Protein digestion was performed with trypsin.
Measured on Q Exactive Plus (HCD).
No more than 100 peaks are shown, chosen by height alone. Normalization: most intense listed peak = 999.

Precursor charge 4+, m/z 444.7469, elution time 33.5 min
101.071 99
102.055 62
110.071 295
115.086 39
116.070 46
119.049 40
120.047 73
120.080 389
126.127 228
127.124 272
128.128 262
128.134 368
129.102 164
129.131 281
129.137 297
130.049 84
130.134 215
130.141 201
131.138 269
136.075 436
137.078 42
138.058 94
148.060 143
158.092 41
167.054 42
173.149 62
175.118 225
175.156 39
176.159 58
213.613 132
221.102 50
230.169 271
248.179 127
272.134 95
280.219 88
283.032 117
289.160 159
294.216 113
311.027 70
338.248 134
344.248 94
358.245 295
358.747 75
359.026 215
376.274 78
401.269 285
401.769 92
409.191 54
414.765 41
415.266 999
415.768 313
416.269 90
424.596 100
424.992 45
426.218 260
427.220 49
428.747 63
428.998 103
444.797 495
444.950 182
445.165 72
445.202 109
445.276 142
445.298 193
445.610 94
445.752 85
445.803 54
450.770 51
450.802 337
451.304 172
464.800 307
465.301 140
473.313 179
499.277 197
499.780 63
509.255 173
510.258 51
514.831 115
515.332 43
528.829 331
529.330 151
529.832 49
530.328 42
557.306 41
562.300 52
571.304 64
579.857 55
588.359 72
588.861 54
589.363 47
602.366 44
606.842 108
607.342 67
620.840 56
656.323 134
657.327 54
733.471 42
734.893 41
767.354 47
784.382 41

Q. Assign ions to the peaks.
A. 101.07 (imm(Q)), 110.07 (imm(H)), 120.08 (imm(F)), 126.13 (reporter), 127.12 (reporter), 128.13 (reporter), 128.13 (reporter), 129.13 (reporter), 129.14 (reporter), 130.13 (reporter), 130.14 (reporter), 131.14 (reporter), 158.09 (y1-17), 175.12 (y1), 213.61 (y3^2), 230.17 (whole tag), 272.13 (y2-17), 289.16 (y2), 294.22 (b1^2), 358.25 (b2^2), 358.75 (b2^2 13C), 409.19 (y3-17), 415.27 (b3^2), 415.77 (b3^2 13C), 416.27 (b3^2 13C2), 426.22 (y3), 427.22 (y3 13C), 428.75 (precursor-64^4), 429.00 (precursor-64^4 13C), 464.80 (b4^2), 465.30 (b4^2 13C), 509.26 (y4-64), 510.26 (y4-64 13C), 528.83 (b5^2), 529.33 (b5^2 13C), 529.83 (b5^2 13C2), 530.33 (b5^2 13C3), 602.37 (b6^2), 656.32 (y5-64), 657.33 (y5-64 13C), 784.38 (y6-64)

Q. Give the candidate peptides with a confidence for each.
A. (tmt)-K(tmt)QNVQFM(ox)HNR
Conf.: confident

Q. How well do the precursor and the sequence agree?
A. The m/z calculates to 444.7489, so the error is -4.6 ppm.

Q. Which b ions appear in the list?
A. b1, b2, b3, b4, b5 and b6.

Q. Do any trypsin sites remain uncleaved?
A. Missed cleavage count: 1; located after K1.

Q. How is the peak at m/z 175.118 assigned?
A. m/z 175.118 is assigned as y1, that is, the last residue (R), charge 1+.